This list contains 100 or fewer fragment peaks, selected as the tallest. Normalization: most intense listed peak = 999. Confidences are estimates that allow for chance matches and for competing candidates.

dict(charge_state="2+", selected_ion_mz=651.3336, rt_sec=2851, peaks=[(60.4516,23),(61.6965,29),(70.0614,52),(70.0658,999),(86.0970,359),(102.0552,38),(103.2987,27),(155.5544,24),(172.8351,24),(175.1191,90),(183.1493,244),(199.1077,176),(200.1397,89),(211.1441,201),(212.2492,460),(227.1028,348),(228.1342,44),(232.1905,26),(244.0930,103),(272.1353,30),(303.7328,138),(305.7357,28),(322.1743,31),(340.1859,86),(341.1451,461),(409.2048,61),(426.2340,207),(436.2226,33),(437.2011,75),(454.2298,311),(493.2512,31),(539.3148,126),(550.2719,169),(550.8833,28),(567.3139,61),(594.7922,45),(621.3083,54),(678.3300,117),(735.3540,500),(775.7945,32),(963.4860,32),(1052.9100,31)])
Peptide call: LPENIGGAGGFNR
Match confidence: 0.99
Modified residues: none | Molecular formula: C56H88N18O18 | Monoisotopic mass: 1300.6524 Da | Error: +0.2 ppm | Bonds covered: 10 of 12 | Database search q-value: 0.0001 | Observed mass: 1300.653 Da | Residues the ladder does not order: G10-N12
Assigned peaks: 70.0658 immonium P, 86.0970 immonium L/I, 102.0552 immonium E, 175.1191 y(1), 183.1493 a(2), 199.1077 internal PE-CO, 200.1397 internal NI-CO, 211.1441 b(2), 227.1028 internal PE, 228.1342 internal NI, 244.0930 internal EN, 272.1353 y(2)-NH3, 322.1743 b(3)-H2O, 340.1859 b(3), 341.1451 internal PEN, 426.2340 a(4), 437.2011 b(4)-NH3, 454.2298 b(4), 493.2512 y(4), 539.3148 a(5), 550.2719 y(5), 567.3139 b(5), 594.7922 y(12)^2, 621.3083 y(6), 678.3300 y(7), 735.3540 y(8)

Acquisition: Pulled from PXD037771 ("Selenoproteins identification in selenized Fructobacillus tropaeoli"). Taxon: Fructobacillus tropaeoli. The sample: strain: CRL 2034; material: cell-free extract; medium: MRSf; time: 24 h growth; extract: size-exclusion chromatography selenium peak fraction, trypsin digest. Protein digestion was performed with trypsin. Instrument: Q Exactive HF; fragmentation: HCD.